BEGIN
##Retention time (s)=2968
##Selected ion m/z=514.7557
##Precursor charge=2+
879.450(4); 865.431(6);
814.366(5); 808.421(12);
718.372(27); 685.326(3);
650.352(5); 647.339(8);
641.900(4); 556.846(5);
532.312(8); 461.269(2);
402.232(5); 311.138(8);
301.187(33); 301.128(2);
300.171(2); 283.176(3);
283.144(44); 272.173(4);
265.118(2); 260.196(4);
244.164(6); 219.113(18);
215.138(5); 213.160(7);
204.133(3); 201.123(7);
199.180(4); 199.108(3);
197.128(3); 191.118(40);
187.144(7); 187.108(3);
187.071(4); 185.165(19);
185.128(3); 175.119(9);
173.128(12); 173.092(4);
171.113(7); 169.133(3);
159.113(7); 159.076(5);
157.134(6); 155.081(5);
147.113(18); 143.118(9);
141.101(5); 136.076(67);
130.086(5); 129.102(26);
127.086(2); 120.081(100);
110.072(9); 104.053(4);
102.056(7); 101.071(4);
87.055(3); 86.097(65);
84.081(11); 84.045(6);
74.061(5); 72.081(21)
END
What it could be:
- YFADASNLK, 99%
Monoisotopic mass: 1027.4975 Da; Error: -0.6 ppm; Matched intensity: 62%; Bond coverage: 7 of 8; Precursor neutral mass: 1027.497 Da; Order not shown by the fragments: S6-N7
Peak assignments:
147.113  y(1) +K
260.196  y(2) +L
461.269  y(4) +SN
532.312  y(5) +A
647.339  y(6) +D
718.372  y(7) +A
865.431  y(8) +F
311.138  b(2) +YF
129.102  y(1)-H2O
130.086  y(1)-NH3
283.144  a(2)
159.076  AS internal
187.071  AD internal
191.118  FA-CO internal
219.113  FA internal
84.081  immonium K-NH3
86.097  immonium L/I
87.055  immonium N
120.081  immonium F
136.076  immonium Y

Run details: Enzyme: trypsin.